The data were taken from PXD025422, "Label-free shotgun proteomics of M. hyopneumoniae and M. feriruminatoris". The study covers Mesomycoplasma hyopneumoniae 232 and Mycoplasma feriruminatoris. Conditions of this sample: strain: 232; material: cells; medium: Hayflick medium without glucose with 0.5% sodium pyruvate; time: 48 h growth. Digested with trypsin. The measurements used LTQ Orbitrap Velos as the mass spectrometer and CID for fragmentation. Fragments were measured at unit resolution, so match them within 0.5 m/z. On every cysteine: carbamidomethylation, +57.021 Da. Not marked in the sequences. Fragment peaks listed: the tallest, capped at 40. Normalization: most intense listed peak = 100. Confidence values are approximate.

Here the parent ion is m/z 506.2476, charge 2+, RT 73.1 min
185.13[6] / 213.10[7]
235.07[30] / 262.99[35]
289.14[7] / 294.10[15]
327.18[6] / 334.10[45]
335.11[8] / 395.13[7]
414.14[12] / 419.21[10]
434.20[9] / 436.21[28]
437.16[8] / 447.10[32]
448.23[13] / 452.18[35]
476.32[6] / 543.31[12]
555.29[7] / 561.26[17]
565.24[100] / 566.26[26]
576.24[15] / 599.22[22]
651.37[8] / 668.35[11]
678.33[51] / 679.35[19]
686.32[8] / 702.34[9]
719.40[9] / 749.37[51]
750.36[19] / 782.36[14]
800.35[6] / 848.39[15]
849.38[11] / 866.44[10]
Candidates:
  DFAIEFNR: 0.99
Modified residues: none
Precursor error: -1.5 ppm
Intensity explained: 64%
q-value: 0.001
Source protein: Segregation and condensation protein B (mhp654, Q5ZZQ3)
Matched peaks: 235.07 a2; 262.99 b2; 289.14 y2; 334.10 b3; 419.21 y3-NH3 or a4; 436.21 y3; 437.16 y3 isotope; 447.10 b4; 448.23 b4 isotope; 565.24 y4; 566.26 y4 isotope; 576.24 b5; 678.33 y5; 679.35 y5 isotope; 749.37 y6; 750.36 y6 isotope